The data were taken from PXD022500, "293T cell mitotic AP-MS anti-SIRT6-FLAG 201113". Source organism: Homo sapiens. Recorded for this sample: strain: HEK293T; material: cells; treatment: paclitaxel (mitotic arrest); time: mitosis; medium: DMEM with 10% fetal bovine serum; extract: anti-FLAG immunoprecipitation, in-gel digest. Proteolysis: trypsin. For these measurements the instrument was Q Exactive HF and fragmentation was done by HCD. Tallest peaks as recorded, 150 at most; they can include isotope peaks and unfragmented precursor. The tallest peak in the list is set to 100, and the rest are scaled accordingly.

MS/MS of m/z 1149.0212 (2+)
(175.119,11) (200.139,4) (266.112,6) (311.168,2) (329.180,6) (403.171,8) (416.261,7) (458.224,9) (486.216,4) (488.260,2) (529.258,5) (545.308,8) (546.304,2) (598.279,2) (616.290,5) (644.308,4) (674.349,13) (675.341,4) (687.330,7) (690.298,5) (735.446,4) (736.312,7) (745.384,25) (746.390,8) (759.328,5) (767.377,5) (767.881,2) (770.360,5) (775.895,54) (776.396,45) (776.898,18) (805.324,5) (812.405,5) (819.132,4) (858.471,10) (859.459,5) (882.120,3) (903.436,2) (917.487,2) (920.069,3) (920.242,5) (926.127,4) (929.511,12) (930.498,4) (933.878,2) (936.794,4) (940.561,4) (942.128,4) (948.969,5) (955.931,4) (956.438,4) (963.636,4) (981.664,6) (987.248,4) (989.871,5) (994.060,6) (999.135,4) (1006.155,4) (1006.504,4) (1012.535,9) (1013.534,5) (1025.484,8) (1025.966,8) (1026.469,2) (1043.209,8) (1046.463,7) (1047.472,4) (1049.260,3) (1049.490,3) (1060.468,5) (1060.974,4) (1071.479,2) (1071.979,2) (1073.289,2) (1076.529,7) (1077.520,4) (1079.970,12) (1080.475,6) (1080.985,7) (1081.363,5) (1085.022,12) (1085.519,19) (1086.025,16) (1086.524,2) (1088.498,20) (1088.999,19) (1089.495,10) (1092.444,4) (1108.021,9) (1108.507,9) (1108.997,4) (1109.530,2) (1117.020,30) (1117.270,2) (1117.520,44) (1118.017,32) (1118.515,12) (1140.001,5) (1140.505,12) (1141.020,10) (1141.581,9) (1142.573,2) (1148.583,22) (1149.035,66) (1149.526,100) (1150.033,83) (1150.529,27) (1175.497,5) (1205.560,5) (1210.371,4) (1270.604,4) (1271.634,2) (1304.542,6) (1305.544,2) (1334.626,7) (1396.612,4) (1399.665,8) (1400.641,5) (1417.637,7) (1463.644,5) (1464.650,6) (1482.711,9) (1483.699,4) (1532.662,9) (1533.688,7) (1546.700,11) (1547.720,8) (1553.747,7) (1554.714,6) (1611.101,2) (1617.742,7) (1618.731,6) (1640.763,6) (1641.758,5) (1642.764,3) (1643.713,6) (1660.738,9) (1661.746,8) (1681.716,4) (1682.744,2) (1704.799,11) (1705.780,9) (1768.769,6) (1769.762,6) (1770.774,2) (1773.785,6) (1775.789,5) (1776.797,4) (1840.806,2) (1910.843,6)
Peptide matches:
- AKEEASAM(+15.99)EEEM(+15.99)ALAEEQLR, probability 0.99
Modified residues: oxidation on M8 and oxidation on M12
Calculated mass: 2296.0199 Da
Precursor mass error: +3.5 ppm
Ion assignments:
175.12  y1
416.26  y3
545.31  y4
674.35  y5
745.38  y6
858.47  y7
929.51  y8
1076.53  y9
1205.56  y10
1334.63  y11
1463.64  y12
1681.72  y14
1768.77  y15
200.14  b2
329.18  b3
458.22  b4
529.26  b5
616.29  b6
687.33  b7
1092.44  b10
1012.54  y9-CH4SO
1141.58  y10-CH4SO
1399.67  y12-CH4SO
1546.70  y13-CH4SO
1617.74  y14-CH4SO
311.17  b3-H2O
598.28  b6-H2O
1117.02  p-CH4SO++
1140.00  p-H2O++
1140.51  p-NH3++
746.39  y6 isotope
1013.53  y9-CH4SO isotope
1117.52  p-CH4SO++ isotope
1118.02  p-CH4SO++ 2nd isotope
1118.52  p-CH4SO++ 3rd isotope
1464.65  y12 isotope
1769.76  y15 isotope
1770.77  y15 2nd isotope